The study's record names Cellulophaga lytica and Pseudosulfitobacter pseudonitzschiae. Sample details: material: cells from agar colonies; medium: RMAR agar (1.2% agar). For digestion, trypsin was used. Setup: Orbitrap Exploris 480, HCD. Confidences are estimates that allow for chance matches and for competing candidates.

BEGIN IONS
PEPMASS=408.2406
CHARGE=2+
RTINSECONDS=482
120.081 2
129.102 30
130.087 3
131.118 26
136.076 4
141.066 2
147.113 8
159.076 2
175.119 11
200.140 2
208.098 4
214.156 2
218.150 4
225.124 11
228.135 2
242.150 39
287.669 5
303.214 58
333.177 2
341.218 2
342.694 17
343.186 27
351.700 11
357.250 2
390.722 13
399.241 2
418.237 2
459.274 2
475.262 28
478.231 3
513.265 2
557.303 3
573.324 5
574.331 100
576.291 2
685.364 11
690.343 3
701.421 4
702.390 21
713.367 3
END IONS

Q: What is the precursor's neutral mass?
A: M = (m/z − 1.00728) × 2 = 814.467 Da.

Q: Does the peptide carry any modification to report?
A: No reportable modification.

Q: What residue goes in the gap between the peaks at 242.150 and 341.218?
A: The gap amounts to 99.068; the matching residue is valine (V) at residue mass 99.068.

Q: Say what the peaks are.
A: 175.119 y1 +R | 303.214 y2 +K | 418.237 y3 +D | 475.262 y4 +G | 574.331 y5 +V | 287.669 y5^2+ | 702.390 y6 +Q | 351.700 y6^2+ | 242.150 b2 +LQ | 341.218 b3 +V | 513.265 b5 +GD | 557.303 y5-17 | 685.364 y6-17 | 342.694 y6-18^2+ | 343.186 y6-17^2+ | 225.124 b2-17 | 214.156 a2 | 200.140 int(QV-28) | 228.135 int(QV)

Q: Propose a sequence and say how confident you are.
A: LQVGDKR
Conf.: 99%
Also possible: none in contention

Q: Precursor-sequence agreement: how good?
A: Error in ppm: +0.7 (calculated m/z 408.2403).

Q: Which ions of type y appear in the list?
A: y1, y2, y3, y4, y5 and y6.